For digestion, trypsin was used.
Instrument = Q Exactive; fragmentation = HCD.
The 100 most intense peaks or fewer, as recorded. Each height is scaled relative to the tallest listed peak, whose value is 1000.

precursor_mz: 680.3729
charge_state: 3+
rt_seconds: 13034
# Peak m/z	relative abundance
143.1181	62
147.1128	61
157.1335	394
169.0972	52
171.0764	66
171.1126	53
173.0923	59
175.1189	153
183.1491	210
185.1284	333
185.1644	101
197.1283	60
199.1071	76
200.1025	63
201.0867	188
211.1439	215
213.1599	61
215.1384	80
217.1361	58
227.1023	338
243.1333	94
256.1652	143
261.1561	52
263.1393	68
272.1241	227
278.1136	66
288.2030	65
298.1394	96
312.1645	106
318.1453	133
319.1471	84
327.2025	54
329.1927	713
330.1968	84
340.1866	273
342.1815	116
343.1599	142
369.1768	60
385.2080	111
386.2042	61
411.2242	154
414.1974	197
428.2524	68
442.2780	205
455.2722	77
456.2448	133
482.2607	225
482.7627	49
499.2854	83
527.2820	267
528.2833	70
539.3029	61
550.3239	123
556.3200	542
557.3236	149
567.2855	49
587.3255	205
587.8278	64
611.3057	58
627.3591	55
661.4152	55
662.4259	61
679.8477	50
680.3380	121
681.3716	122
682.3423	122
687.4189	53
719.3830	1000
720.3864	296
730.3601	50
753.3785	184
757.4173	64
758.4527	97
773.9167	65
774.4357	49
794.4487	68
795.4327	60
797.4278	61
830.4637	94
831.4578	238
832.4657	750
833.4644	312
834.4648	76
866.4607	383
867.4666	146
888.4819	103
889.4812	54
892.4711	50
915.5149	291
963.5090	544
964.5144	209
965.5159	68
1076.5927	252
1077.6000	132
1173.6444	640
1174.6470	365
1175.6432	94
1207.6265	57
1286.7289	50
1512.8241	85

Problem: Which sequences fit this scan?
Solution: AIAEAAPELPLMLYNIPGR
ID confidence: 99%

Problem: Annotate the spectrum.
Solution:
157.1335	a(2)
169.0972	int(AP)
173.0923	int(AE-CO)
175.1189	y(1)
183.1491	int(LP-CO)
185.1284	b(2)
199.1071	int(PE-CO)
201.0867	int(AE)
211.1439	int(LP)
215.1384	int(EL-CO)
227.1023	int(PE)
243.1333	int(EL)
256.1652	b(3)
272.1241	int(AEA)
278.1136	int(YN)
298.1394	int(APE)
312.1645	y(3)-NH3
329.1927	y(3)
330.1968	y(3) isotope
340.1866	int(PEL)
342.1815	int(PLM)
343.1599	int(AEAA)
369.1768	int(EAAP)
385.2080	b(4)
411.2242	int(APEL)
428.2524	a(5)
442.2780	y(4)
456.2448	b(5)
482.2607	y(8)++
482.7627	y(8)++ isotope
499.2854	a(6)
527.2820	b(6)
528.2833	b(6) isotope
550.3239	int(PELPL)
556.3200	y(5)
557.3236	y(5) isotope
587.3255	y(10)++
587.8278	y(10)++ isotope
719.3830	y(6)
720.3864	y(6) isotope
753.3785	b(8)
832.4657	y(7)
833.4644	y(7) isotope
834.4648	y(7) 2nd isotope
866.4607	b(9)
867.4666	b(9) isotope
892.4711	y(16)++
963.5090	b(10)
964.5144	b(10) isotope
965.5159	b(10) 2nd isotope
1076.5927	b(11)
1077.6000	b(11) isotope
1173.6444	y(10)
1174.6470	y(10) isotope
1175.6432	y(10) 2nd isotope
1286.7289	y(11)
1512.8241	y(13)

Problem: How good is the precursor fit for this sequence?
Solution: The theoretical m/z is 680.3713, which gives an error of +2.3 ppm.

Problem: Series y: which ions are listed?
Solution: y1, y3, y4, y5, y6, y7, y8, y10, y11, y13 and y16.